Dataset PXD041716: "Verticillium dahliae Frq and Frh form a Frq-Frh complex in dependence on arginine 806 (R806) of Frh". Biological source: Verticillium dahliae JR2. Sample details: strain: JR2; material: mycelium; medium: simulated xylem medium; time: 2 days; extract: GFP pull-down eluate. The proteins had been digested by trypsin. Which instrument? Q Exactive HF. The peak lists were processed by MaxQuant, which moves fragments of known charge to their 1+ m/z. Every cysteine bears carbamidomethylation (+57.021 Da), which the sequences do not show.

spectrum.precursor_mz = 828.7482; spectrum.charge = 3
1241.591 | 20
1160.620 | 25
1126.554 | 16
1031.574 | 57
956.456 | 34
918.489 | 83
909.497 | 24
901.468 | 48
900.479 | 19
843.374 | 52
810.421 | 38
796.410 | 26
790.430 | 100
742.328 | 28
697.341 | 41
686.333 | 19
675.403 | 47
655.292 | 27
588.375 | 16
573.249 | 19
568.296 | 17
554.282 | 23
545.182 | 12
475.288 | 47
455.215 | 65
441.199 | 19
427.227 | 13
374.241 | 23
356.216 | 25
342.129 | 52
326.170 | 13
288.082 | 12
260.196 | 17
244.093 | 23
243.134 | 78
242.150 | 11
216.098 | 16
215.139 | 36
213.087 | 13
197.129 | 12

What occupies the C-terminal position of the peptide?
K (lysine).

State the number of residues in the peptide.
Residues: 22.

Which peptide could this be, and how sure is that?
- LELPDEIVGDDQELQDSLTNIK, 99%

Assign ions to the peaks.
internal PD at 213.087, a2 at 215.139, internal TN at 216.098, internal LQ at 242.150, b2 at 243.134, internal DQ at 244.093, y2 at 260.196, internal GDD at 288.082, internal LPD at 326.170, internal PDE at 342.129, b3 at 356.216, y3 at 374.241, internal ELPD at 455.215, y4 at 475.288, internal PDEIV at 554.282, b5 at 568.296, y5 at 588.375, y6 at 675.403, b6 at 697.341, y7 at 790.430, b7 at 810.421, y8-18 at 900.479, y8-17 at 901.468, b8 at 909.497, y8 at 918.489, y9 at 1031.574, y10 at 1160.620